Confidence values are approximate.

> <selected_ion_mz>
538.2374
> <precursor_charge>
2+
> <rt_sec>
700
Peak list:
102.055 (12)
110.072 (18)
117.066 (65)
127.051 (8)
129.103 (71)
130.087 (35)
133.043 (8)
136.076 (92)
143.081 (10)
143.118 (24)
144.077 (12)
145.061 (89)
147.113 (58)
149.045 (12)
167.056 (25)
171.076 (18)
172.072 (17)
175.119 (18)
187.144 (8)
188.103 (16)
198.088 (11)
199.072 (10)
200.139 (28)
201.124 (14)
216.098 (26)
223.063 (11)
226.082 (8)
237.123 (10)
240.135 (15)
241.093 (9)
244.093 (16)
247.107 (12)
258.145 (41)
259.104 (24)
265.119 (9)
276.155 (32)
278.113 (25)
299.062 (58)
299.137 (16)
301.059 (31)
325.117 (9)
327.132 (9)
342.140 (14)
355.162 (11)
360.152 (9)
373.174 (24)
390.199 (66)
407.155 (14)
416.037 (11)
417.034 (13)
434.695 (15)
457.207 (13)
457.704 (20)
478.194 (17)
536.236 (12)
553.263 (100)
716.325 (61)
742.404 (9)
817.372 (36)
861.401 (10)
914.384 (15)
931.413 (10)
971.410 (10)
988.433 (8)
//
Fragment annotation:
147.113 → y1
276.155 → y2
390.199 → y3
553.263 → y4
716.325 → y5
817.372 → y6
931.413 → y7
988.433 → y8
145.061 → b2
259.104 → b3
360.152 → b4
129.103 → y1-H2O
130.087 → y1-NH3
258.145 → y2-H2O
373.174 → y3-NH3
536.236 → y4-NH3
914.384 → y7-NH3
457.207 → y7-H2O++
971.410 → y8-NH3
127.051 → b2-H2O
241.093 → b3-H2O
342.140 → b4-H2O
117.066 → a2
144.077 → int(GN-CO)
172.072 → int(GN)
188.103 → int(NT-CO)
198.088 → int(NT-H2O)
216.098 → int(NT)
226.082 → int(NE-H2O)
237.123 → int(TY-CO)
244.093 → int(NE)
247.107 → int(TY-H2O)
265.119 → int(TY)
278.113 → int(YN)
299.137 → int(YY-CO)
327.132 → int(YY)
407.155 → int(YNE)
102.055 → imm(E)
136.076 → imm(Y)
Best match: SGNTYYNEK - high, 99%
Modifications: none | Calculated monoisotopic mass: 1074.4618 Da | Precursor mass error: -1.4 ppm | Matched intensity: 73% | Backbone bonds with an ion: 8 of 8 | Precursor neutral mass: 1074.460 Da | Residues the ladder does not order: none

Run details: enzyme=trypsin. Instrument and fragmentation method: Q Exactive HF, HCD.